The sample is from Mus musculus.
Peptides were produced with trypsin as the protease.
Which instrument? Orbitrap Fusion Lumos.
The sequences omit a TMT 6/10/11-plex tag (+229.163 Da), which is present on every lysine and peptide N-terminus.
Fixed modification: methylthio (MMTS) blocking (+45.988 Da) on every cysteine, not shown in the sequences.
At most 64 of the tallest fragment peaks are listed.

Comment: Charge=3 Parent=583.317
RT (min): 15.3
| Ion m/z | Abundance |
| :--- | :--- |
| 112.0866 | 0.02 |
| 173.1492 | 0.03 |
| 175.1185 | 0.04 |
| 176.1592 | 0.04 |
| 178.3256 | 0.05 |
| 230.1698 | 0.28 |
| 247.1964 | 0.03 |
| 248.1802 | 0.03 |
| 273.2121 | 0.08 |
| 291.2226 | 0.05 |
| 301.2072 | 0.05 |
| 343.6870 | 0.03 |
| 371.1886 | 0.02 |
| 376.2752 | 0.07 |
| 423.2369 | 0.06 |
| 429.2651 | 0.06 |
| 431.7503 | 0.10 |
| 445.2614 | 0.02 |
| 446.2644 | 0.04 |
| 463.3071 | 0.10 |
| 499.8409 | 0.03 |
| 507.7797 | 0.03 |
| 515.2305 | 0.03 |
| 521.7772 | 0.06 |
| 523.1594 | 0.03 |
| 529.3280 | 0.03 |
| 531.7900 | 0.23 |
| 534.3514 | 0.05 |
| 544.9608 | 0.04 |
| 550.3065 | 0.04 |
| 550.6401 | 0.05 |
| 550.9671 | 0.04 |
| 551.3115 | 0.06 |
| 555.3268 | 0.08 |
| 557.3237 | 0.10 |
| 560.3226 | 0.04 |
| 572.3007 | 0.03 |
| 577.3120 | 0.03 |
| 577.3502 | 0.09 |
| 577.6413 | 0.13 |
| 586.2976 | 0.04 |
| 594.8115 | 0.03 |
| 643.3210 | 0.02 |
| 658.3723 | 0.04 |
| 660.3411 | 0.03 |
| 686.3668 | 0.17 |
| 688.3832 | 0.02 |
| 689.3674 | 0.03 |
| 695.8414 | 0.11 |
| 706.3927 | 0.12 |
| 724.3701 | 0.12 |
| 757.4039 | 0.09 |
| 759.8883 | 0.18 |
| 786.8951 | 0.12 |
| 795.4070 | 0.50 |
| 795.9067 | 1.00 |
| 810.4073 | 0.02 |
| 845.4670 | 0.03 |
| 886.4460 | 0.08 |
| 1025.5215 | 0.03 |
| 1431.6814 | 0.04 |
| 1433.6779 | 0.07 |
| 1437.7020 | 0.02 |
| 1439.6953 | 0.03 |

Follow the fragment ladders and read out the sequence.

The precursor's neutral mass is 1746.929 Da, given m/z 583.317 and charge 3+.

y ions: C-terminus first, starting mass water plus a proton (19.018):
y1 376.2752: +357.2574 = K(+229.16)
y2 463.3071: +87.0319 = S
y3 577.3502: +114.0431 = N
y4 706.3927: +129.0425 = E
Step from the last y ion to MH+: 1041.54 = a gap, not read here

Start at 1.007 (a proton) and follow the b series from the N-terminus:
b1 301.2072: +300.1999 = A with the terminal +229.16
b2 429.2651: +128.0579 = Q
b3 557.3237: +128.0586 = Q
b4 686.3668: +129.0431 = E
b5 757.4039: +71.0371 = A
b6 886.4460: +129.0421 = E

Given the precursor mass, the b ion at 886.4460 and the y ion at 706.3927 break bonds that are 156.11 apart: R

With a calculated mass of 1746.927 Da, AQQEAERENSK is the matched peptide.

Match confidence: almost certain
What each peak is: 376.2752 (y1+) | 463.3071 (y2+) | 577.3502 (y3+) | 706.3927 (y4+) | 431.7503 (y5++) | 531.7900 (y7++) | 660.3411 (y9++) | 724.3701 (y10++) | 301.2072 (b1+) | 429.2651 (b2+) | 557.3237 (b3+) | 686.3668 (b4+) | 757.4039 (b5+) | 886.4460 (b6+) | 521.7772 (b7++) | 586.2976 (b8++) | 643.3210 (b9++) | 560.3226 (y3-NH3+) | 688.3832 (y4-H2O+) | 689.3674 (y4-NH3+) | 845.4670 (y5-NH3+) | 423.2369 (y5-NH3++) | 1025.5215 (b7-NH3+) | 273.2121 (a1+) | 529.3280 (a3+) | 658.3723 (a4+) | 577.3120 (prec-H2O+++) | 577.6413 (prec-NH3+++) | 112.0866 (imm. R-NH3) | 230.1698 (whole tag)